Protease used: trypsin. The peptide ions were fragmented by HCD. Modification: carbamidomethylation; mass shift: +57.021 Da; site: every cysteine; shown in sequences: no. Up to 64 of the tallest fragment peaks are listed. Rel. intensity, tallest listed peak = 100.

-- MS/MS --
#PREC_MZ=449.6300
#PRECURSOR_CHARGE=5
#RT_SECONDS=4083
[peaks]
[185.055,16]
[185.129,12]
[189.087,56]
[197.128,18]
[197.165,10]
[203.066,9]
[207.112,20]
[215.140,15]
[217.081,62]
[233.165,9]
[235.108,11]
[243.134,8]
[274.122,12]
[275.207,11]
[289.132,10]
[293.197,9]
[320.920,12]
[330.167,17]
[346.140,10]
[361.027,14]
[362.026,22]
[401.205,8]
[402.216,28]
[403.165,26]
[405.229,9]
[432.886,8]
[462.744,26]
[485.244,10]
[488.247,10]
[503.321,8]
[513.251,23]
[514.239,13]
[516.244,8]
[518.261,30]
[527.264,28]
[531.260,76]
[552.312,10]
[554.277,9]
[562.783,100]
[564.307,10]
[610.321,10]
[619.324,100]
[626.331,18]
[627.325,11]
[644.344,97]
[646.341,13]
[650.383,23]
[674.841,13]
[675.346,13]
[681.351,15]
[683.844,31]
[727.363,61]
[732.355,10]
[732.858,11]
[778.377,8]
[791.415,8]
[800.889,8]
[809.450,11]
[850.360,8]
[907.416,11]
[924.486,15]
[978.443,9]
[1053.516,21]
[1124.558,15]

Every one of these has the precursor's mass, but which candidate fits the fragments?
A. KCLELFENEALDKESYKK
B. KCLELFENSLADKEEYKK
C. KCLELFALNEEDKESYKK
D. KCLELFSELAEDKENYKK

D = KCLELFSELAEDKENYKK.

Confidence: confident
Ions assigned:
562.783 → y9++
619.324 → y10++
644.344 → b5+
531.260 → b4+
217.081 → internal SE
727.363 → y12++
189.087 → internal SE-CO
683.844 → y11++
518.261 → y8-H2O++
527.264 → y8++
402.216 → b3+
462.744 → y7++
403.165 → internal CLE
513.251 → b4-H2O+
1053.516 → y8+
207.112 → internal FS-CO
626.331 → b5-H2O+
330.167 → internal SEL
924.486 → y7+
681.351 → y5+
1124.558 → y9+
215.140 → internal LE-CO
675.346 → y11-H2O++ 13C
674.841 → y11-H2O++
514.239 → b4-NH3+
185.129 → internal LA
274.122 → internal CL
275.207 → y2+
809.450 → y6+
235.108 → internal FS
627.325 → b5-NH3+
289.132 → b2+
552.312 → y4+
610.321 → y10-H2O++
485.244 → y12+++
405.229 → y6++
554.277 → y9-NH3++
791.415 → b6+
800.889 → y13++
243.134 → internal LE
401.205 → internal SELA